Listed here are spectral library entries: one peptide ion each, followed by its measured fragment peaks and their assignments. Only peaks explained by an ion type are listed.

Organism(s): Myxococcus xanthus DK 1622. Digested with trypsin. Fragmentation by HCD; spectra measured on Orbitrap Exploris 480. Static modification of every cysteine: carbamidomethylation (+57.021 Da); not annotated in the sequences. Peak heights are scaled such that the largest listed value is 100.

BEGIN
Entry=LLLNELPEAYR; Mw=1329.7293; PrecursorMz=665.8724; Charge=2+
m/z (Th)|Abundance|label
318.160|3|y(5)++
338.184|4|y(2)
339.167|3|internal LNE-H2O
340.260|5|b(3)
341.219|3|internal LLN
357.178|19|internal LNE
409.219|7|y(3)
437.277|4|b(4)-NH3
470.264|11|internal LLNE
566.318|7|b(5)-NH3
583.344|7|b(5)
609.336|2|y(10)++
618.291|4|y(5)-NH3
635.314|100|y(5)
748.400|37|y(6)
859.433|3|y(7)-H2O
877.442|28|y(7)
974.463|4|y(8)-NH3
991.486|67|y(8)
1086.571|2|y(9)-H2O
1104.570|52|y(9)
1217.661|3|y(10)
END
Certainty: very high, 99%

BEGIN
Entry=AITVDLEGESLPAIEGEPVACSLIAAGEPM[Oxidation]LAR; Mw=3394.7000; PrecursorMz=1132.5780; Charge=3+
m/z (Th)|Abundance|label
268.167|26|b(3)-H2O
282.184|6|internal LPA
286.177|7|b(3)
367.233|12|b(4)-H2O
411.226|15|internal PAIE
482.259|9|b(5)-H2O
539.333|17|y(5)-CH4SO
595.349|11|b(6)-H2O
597.287|34|internal PAIEGE
603.328|62|y(5)
613.355|11|b(6)
724.387|11|b(7)-H2O
725.398|26|y(7)-CH4SO
732.369|22|y(6)
742.392|17|b(7)
789.392|93|y(7)
796.435|10|y(8)-CH4SO
799.425|10|b(8)
836.434|25|y(16)++
860.434|65|y(8)
867.471|28|y(9)-CH4SO
910.452|21|b(9)-H2O
928.464|26|b(9)
931.467|100|y(9)
997.482|36|b(10)-H2O
1015.501|18|b(10)
1044.552|49|y(10)
1110.571|58|b(11)-H2O
1126.575|9|prec-H2O+++
1128.583|18|b(11)
1157.629|10|y(11)
1244.669|15|y(12)
1404.701|14|y(13)
1409.750|16|b(14)
1475.734|14|y(14)
1671.860|22|y(16)
1672.867|29|y(16) M+1
1724.879|12|b(17)
END
Certainty: very high, 99%

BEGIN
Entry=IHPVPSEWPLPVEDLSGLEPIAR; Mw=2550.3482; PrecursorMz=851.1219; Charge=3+
m/z (Th)|Abundance|label
251.152|38|b(2)
300.157|13|internal GLE
314.136|12|internal PSE
326.173|22|internal PVE
441.198|59|internal PVED
447.272|22|b(4)
456.293|53|y(4)
473.743|15|b(8)++
500.219|13|internal PSEW
522.272|23|b(9)++
554.283|16|internal PVEDL
585.336|30|y(5)
651.337|9|internal PLPVED
696.339|13|internal PVPSEW
698.385|64|y(13)++
710.355|8|internal PSEWPL
742.387|10|b(7)-H2O
755.444|74|y(7)
760.410|24|b(7)
798.911|10|b(14)++
842.476|100|y(8)
946.478|77|b(8)
955.563|22|y(9)
1070.604|18|y(10)
1128.620|15|a(10)
1156.616|89|b(10)
1199.626|38|y(11)
1352.727|11|b(12)
1395.750|86|y(13)
END
Certainty: very high, 99%